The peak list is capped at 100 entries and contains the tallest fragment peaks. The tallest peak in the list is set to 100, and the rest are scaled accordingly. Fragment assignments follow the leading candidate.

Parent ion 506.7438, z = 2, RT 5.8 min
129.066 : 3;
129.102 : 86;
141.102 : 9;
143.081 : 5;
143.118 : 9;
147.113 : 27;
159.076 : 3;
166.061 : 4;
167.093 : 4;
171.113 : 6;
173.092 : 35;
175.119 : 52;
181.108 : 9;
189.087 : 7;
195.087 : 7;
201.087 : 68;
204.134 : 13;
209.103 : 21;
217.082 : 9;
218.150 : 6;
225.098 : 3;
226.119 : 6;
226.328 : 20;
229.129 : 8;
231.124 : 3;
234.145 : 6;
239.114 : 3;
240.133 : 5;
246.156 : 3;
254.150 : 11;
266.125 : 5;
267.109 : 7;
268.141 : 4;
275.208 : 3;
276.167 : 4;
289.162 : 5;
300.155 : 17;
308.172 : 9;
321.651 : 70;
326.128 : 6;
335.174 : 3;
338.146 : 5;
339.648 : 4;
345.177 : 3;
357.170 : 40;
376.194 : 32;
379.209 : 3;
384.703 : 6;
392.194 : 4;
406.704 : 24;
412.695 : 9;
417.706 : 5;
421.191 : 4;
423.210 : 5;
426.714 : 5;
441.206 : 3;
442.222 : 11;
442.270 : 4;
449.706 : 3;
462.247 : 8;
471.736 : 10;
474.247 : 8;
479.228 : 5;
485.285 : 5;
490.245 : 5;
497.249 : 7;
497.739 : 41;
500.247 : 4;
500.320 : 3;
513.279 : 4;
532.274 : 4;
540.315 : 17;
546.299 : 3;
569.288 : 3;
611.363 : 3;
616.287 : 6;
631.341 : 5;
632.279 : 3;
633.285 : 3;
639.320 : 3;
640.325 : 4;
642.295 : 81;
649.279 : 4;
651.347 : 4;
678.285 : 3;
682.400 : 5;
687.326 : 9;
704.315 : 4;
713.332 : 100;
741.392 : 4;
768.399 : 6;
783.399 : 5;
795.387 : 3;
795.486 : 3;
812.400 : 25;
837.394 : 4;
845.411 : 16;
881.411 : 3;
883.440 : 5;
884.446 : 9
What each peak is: 175.119 is y1 +R | 289.162 is y2 +N | 376.194 is y3 +S | 642.295 is y5 +HE | 321.651 is y5^2+ | 713.332 is y6 +A | 357.170 is y6^2+ | 812.400 is y7 +V | 406.704 is y7^2+ | 883.440 is y8 +A | 442.222 is y8^2+ | 201.087 is b2 +EA | 300.155 is b3 +V | 490.245 is b5-H2O | 173.092 is a2 | 497.739 is precursor-H2O^2+ | 143.118 is internal AV-CO | 171.113 is internal AV | 181.108 is internal AH-CO | 189.087 is internal ES-CO | 209.103 is internal AH | 217.082 is internal ES | 239.114 is internal HE-CO | 267.109 is internal HE | 308.172 is internal VAH | 338.146 is internal AHE | 379.209 is internal AVAH
Top candidate: EAVAHESNR [0.99]
Formula: C40H65N15O16; Theoretical neutral mass: 1011.4734 Da; Error: -0.3 ppm; Bonds covered: 7 of 8; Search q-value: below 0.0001; Measured neutral mass: 1011.473 Da
Probable co-eluting peptide: MGHAHSGMGK, 2+, precursor 506.73. Ions: 147.113 is y1 | 204.134 is y2 | 326.128 is b3 | 335.174 is y3 | 392.194 is y4 | 479.228 is y5 | 616.287 is y6 | 687.326 is y7

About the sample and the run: Species sampled: Rattus norvegicus. Sample conditions: strain: Brown Norway; material: visual cortex. Digestion protease: trypsin. Source instrument: Orbitrap Exploris 480.